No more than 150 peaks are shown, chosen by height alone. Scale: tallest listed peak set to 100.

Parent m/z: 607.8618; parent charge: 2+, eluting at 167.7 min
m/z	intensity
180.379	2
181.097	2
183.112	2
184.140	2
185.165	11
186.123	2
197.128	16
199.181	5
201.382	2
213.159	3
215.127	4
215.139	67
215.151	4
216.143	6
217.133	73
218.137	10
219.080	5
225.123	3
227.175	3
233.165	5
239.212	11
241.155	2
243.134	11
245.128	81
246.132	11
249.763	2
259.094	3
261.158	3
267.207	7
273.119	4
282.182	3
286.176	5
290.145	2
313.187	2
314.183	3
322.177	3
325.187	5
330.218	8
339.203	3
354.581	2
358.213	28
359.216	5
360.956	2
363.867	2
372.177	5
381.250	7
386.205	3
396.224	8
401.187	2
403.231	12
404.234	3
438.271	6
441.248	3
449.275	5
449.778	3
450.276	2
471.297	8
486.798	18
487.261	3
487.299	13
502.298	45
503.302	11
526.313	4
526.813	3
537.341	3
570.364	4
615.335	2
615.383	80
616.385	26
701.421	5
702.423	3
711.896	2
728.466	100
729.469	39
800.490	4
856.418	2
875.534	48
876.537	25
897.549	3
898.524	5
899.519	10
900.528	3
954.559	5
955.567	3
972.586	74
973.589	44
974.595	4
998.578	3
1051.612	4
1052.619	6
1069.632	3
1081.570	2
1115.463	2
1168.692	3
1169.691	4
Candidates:
1) EIPFIIVIDR: confident
Modifications: none | Molecular formula: C58H95N13O15 | Precursor error: +1.6 ppm | Backbone bonds with an ion: 7 of 9 | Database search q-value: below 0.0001 | Species: Chlorobaculum tepidum | Precursor neutral mass: 1213.709 Da
Annotation: 290.145 (y2 +DR), 403.231 (y3 +I), 502.298 (y4 +V), 615.383 (y5 +I), 728.466 (y6 +I), 875.534 (y7 +F), 438.271 (y7^2), 972.586 (y8 +P), 486.798 (y8^2), 243.134 (b2 +EI), 487.261 (b4 +PF), 273.119 (y2-17), 386.205 (y3-17), 225.123 (b2-18), 322.177 (b3-18), 215.139 (a2), 185.165 (int. IV-28), 199.181 (int. II-28), 213.159 (int. IV), 217.133 (int. PF-28), 227.175 (int. II), 233.165 (int. FI-28), 245.128 (int. PF), 261.158 (int. FI), 358.213 (int. IPF), 471.297 (int. IPFI), 570.364 (int. PFIIV), 216.143 (a2+i), 218.137 (int. PF-28+i), 246.132 (int. PF+i), 359.216 (int. IPF+i), 404.234 (y3+i), 487.299 (y8^2+i), 503.302 (y4+i), 616.385 (y5+i), 729.469 (y6+i), 876.537 (y7+i), 973.589 (y8+i), 974.595 (y8+2i)

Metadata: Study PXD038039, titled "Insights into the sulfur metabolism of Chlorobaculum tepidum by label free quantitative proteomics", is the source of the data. The origin of the sample is Chlorobaculum tepidum TLS. Sample details: material: whole cell lysate; time: 40 hours post incubation. Digestion of the proteins employed trypsin. Fragmentation | HCD.